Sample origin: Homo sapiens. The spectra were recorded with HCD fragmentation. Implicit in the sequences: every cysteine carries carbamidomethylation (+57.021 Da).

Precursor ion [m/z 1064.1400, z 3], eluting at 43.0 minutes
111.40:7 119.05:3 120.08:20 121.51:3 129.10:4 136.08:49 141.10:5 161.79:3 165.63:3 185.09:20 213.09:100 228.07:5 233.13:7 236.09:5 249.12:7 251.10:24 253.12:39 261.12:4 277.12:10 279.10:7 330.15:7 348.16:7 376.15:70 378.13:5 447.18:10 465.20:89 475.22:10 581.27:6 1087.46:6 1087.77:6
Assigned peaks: 120.08 is F immonium, 136.08 is Y immonium
Ranking:
* NVYVM(+15.99)RGLAVDFHRQWDSCCTNSEET (confidence 60%)
Neutral mass: 3189.398 Da